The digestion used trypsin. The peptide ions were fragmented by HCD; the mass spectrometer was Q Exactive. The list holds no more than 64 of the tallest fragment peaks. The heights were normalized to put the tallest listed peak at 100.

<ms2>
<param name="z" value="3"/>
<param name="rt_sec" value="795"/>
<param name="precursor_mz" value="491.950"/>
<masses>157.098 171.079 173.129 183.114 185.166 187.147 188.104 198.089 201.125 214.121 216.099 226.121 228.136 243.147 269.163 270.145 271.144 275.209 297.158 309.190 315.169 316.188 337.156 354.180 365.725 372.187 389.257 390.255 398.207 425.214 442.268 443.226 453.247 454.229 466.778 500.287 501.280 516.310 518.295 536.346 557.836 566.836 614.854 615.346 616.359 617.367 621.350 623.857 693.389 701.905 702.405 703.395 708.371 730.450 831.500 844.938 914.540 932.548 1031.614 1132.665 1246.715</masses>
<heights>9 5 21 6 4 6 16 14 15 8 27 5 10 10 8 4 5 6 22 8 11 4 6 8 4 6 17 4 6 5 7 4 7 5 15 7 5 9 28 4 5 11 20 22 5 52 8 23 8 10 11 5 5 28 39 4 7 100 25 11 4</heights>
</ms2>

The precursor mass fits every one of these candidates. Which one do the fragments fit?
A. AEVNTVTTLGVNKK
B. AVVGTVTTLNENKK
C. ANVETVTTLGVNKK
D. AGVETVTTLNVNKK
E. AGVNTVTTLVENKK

Selected: E, AGVNTVTTLVENKK. The b and y ions that match come to 3 for A, 4 for B, 3 for C, 6 for D and 19 for E.

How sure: very strong
Matched peaks: 275.209 -> y2; 389.257 -> y3; 518.295 -> y4; 617.367 -> y5; 309.190 -> y5^2; 730.450 -> y6; 365.725 -> y6^2; 831.500 -> y7; 932.548 -> y8; 466.778 -> y8^2; 1031.614 -> y9; 516.310 -> y9^2; 1132.665 -> y10; 566.836 -> y10^2; 1246.715 -> y11; 623.857 -> y11^2; 701.905 -> y13^2; 228.136 -> b3; 443.226 -> b5; 500.287 -> y4-18; 914.540 -> y8-18; 557.836 -> y10-18^2; 614.854 -> y11-18^2; 615.346 -> y11-17^2; 693.389 -> y13-17^2; 425.214 -> b5-18; 157.098 -> internal GV; 173.129 -> internal TV-28; 183.114 -> internal TV-18; 188.104 -> internal NT-28; 198.089 -> internal NT-18; 201.125 -> internal TV; 214.121 -> internal VN; 216.099 -> internal NT; 243.147 -> internal NK; 271.144 -> internal GVN; 297.158 -> internal VNT-18; 315.169 -> internal VNT; 316.188 -> internal TTL; 354.180 -> internal ENK-18; 372.187 -> internal ENK; 702.405 -> y13^2 iso1